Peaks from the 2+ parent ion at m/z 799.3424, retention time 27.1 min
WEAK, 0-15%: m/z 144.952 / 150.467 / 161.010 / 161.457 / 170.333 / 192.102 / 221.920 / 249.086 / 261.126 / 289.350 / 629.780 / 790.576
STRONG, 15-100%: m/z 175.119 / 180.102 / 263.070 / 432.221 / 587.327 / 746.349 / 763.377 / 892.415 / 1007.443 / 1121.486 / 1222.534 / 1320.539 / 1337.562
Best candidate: IM(ox)DTNDEW(diox)IQER [85%]
Modified residues: oxidation on M2 and dioxidation on W8; Backbone bonds with an ion: 8 of 11; Protein match: Beta-ketoacyl-[acyl-carrier-protein] synthase III (fabH, A5FNC5)
Assigned peaks: 1337.562: y10; 1121.486: y8; 432.221: y3; 1222.534: y9; 263.070: internal M(ox)D; 1007.443: y7; 892.415: y6; 175.119: y1; 746.349: y5-17; 763.377: y5; 1320.539: y10-17; 261.126: b2

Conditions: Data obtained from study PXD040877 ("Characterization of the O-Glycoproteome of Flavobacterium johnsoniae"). The biological source of the sample is Flavobacterium johnsoniae UW101. Sample details: strain: UW101; extract: SDS-PAGE gel bands, trypsin digest. The digestion used trypsin. Measurements were performed with Orbitrap Fusion Lumos as the instrument.